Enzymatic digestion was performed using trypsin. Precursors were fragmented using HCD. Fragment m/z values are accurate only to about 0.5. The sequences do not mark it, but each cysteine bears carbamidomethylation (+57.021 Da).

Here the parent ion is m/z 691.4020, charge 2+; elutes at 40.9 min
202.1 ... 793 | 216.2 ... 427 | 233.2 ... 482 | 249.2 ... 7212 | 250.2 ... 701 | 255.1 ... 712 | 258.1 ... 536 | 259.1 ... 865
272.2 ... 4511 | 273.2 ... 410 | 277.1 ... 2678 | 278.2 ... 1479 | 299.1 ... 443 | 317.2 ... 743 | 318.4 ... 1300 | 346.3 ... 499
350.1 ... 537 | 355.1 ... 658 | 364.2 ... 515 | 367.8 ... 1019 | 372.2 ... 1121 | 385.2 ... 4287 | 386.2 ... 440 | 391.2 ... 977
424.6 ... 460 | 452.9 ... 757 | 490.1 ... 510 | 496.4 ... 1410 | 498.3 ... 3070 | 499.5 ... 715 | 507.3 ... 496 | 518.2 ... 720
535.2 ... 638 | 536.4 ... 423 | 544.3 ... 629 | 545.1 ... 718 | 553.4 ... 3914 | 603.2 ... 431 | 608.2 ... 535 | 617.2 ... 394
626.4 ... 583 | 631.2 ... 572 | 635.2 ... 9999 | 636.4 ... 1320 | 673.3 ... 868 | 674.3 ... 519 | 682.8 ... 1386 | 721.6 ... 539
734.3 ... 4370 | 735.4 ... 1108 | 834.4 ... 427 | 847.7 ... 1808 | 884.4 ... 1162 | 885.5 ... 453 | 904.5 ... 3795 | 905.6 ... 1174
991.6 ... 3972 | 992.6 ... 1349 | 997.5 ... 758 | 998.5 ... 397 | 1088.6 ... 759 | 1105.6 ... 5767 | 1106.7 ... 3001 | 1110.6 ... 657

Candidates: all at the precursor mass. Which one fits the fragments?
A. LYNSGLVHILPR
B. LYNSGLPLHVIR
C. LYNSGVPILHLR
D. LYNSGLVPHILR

Answer: A
Matched b and y ions: 20 for A, 15 for B, 12 for C and 14 for D.

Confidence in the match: very high, 99%
Annotated peaks:
249.2	a2
255.1	y2-NH3
259.1	b2-H2O
272.2	y2
277.1	b2
367.8	y6 2+
385.2	y3
386.2	y3 isotope
391.2	b3
452.9	y8 2+
496.4	y9 2+
498.3	y4
507.3	a5
518.2	b5-NH3
535.2	b5
553.4	y10 2+
631.2	b6-NH3
635.2	y5 or y11 2+
734.3	y6
735.4	y6 isotope
847.7	y7
884.4	b8
885.5	b8 isotope
904.5	y8
905.6	y8 isotope
991.6	y9
992.6	y9 isotope
997.5	b9
998.5	b9 isotope
1088.6	y10-NH3
1105.6	y10
1106.7	y10 isotope
1110.6	b10